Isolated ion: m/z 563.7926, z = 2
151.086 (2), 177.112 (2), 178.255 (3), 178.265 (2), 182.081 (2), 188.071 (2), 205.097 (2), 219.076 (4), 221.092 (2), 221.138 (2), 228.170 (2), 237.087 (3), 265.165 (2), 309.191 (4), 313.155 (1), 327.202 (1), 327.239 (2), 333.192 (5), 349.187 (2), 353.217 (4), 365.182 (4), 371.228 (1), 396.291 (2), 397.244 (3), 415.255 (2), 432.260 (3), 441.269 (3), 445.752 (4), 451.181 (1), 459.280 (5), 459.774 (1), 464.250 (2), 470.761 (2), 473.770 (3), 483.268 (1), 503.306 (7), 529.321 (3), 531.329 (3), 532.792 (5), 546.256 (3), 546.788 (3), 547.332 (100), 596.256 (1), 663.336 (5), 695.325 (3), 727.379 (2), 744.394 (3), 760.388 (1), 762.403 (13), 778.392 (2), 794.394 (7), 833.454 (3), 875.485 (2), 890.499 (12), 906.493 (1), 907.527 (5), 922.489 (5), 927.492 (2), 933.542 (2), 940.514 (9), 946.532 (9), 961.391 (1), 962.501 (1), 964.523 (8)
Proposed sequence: GETVIYVAGAF (confidence 90%)
Mods: none
Chemical formula: C53H79N11O16
Theoretical neutral mass: 1125.5706 Da
Mass error: +0.0 ppm
Explained intensity: 11%
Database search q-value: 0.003
Protein: Ethanolamine-phosphate cytidylyltransferase (PCYT2, Q99447)
Position in protein: 212-222
Measured neutral mass: 1125.571 Da
Ions assigned: [(762.403, "b7"), (940.514, "y9"), (663.336, "b6"), (365.182, "y4"), (744.394, "b7-H2O"), (464.250, "y5")]

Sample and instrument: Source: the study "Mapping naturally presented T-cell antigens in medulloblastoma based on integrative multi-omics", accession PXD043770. Taxonomy: Homo sapiens. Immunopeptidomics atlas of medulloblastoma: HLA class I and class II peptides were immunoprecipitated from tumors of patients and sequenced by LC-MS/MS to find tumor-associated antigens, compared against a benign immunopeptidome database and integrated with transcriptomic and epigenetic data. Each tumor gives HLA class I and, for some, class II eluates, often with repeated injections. Experimental condition: material: brain tumor tissue; clinical group: medulloblastoma; extract: HLA class I immunoprecipitation (W6/32). Take into account that no protease digestion was applied to these peptides. Which instrument and fragmentation? Orbitrap Fusion Lumos and CID.